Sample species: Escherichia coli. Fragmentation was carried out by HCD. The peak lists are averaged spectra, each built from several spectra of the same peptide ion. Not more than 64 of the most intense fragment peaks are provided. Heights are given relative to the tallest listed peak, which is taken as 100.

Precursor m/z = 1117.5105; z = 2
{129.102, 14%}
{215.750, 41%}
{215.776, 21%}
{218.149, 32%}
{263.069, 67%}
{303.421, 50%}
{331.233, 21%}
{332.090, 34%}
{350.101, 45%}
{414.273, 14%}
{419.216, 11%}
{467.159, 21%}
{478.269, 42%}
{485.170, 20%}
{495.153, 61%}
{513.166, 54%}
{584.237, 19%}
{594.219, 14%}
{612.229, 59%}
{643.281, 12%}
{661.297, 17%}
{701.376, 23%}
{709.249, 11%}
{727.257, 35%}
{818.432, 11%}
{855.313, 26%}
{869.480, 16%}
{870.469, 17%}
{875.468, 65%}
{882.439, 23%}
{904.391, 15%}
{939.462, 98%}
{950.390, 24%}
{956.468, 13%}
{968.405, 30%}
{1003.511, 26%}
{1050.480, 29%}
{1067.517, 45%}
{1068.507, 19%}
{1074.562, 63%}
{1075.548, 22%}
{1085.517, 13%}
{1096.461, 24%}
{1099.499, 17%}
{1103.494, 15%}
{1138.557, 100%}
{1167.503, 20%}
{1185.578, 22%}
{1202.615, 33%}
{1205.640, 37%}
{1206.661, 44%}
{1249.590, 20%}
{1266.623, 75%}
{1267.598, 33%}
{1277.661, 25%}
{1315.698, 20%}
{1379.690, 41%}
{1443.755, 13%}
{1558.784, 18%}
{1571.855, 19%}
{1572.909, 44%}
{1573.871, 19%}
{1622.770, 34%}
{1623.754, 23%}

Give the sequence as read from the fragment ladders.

Taking the precursor at m/z 1117.5105 with its charge of 2+, we get a neutral mass of 2233.006 Da.

y ladder from the C-terminus, baseline water + proton = 19.018:
y2 218.149: +199.131 = a gap that fits A + K (order open)
y3 331.233: +113.084 = L/I
y4 478.269: +147.036 = M(+15.99)
y? 882.439: +404.170 = a stretch of undetermined residues
y? 939.462: +57.023 = G
y? 1067.517: +128.055 = Q
y? 1138.557: +71.040 = A
y? 1266.623: +128.066 = Q
y? 1379.690: +113.067 = L/I
y? 1622.770: +243.080 = a gap that fits D + Q, or E + N (order open)
From the final y ion to the full peptide (MH+): 611.24 = a stretch of undetermined residues

b ions, from the N-terminus, starting at a proton (1.007):
b2 263.069: +262.062 = a gap that fits D + M(+15.99), or M + M (order open)
b3 350.101: +87.032 = S
b4 513.166: +163.065 = Y
b5 612.229: +99.063 = V
b6 727.257: +115.028 = D
b7 855.313: +128.056 = Q
b8 968.405: +113.092 = L/I
b9 1096.461: +128.056 = Q
b10 1167.503: +71.042 = A

Combined: {262.062}SYVDQLQAQG{404.170}M[+15.9949]L{199.131}. These steps give only the mass of each gap. L is written for L/I.

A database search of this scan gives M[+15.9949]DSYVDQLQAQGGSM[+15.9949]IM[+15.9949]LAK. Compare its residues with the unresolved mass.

- M[+15.9949]D: calculated 262.062, observed 262.062
- GSM[+15.9949]I: calculated 404.173, observed 404.170
- AK: calculated 199.132, observed 199.131
Whole peptide: calculated 2233.006 Da, measured 2233.006.

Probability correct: 99%
Fragment ions: 129.102 y1-H2O | 218.149 y2 | 263.069 b2 | 331.233 y3 | 332.090 b3-H2O | 350.101 b3 | 414.273 y4-CH4SO | 478.269 y4 | 485.170 a4 | 495.153 b4-H2O | 513.166 b4 | 584.237 a5 | 594.219 b5-H2O | 612.229 b5 | 709.249 b6-H2O | 727.257 b6 | 818.432 y8-CH4SO | 855.313 b7 | 875.468 y9-CH4SO | 882.439 y8 | 904.391 b8-CH4SO | 939.462 y9 | 950.390 b8-H2O | 968.405 b8 | 1003.511 y10-CH4SO | 1050.480 y10-NH3 | 1067.517 y10 | 1068.507 y10 iso1 | 1074.562 y11-CH4SO | 1075.548 y11-CH4SO iso1 | 1085.517 precursor-CH4SO++ | 1096.461 b9 | 1103.494 b10-CH4SO | 1138.557 y11 | 1167.503 b10 | 1202.615 y12-CH4SO | 1249.590 y12-NH3 | 1266.623 y12 | 1315.698 y13-CH4SO | 1379.690 y13 | 1443.755 y14-CH4SO | 1558.784 y15-CH4SO | 1622.770 y15 | 1623.754 y15 iso1